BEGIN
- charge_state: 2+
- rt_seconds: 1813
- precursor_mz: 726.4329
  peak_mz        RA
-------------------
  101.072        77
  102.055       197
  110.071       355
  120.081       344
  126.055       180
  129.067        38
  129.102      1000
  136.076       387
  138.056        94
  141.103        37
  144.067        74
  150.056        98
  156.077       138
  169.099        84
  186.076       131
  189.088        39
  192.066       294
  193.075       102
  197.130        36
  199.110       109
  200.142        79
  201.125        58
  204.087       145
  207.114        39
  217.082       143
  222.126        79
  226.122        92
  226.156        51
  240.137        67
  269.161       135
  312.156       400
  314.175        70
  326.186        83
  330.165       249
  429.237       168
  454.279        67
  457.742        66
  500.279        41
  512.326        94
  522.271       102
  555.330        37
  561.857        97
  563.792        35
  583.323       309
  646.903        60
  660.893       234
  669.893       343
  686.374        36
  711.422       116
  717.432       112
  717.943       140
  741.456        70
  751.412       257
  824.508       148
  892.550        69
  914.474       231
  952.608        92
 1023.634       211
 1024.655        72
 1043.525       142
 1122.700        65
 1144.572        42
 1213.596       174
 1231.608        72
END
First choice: DTLVAKLKEKGHI
Probability correct: 0.99
PTMs: none
Molecular formula: C65H114N18O19
Calculated mass: 1450.8508 Da
Species: Diaphorina citri
Residues the ladder does not order: D1-T2
Assignments: 102.055: E immonium; 110.071: H immonium; 189.088: a2+; 217.082: b2+; 269.161: y2+; 312.156: b3-H2O+; 326.186: y3+; 330.165: b3+; 429.237: b4+; 454.279: y4+; 500.279: b5+; 512.326: y9++; 555.330: b10-NH3++; 561.857: y10++; 583.323: y5+; 660.893: b12++; 711.422: y6+; 717.432: p-H2O++; 741.456: b7+; 824.508: y7+; 952.608: y8+; 1023.634: y9+; 1122.700: y10+

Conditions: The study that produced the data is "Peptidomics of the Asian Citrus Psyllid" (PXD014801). Biological source: Diaphorina citri. Which protease was used? None; the peptides were measured undigested. Data acquired on Orbitrap Fusion Lumos.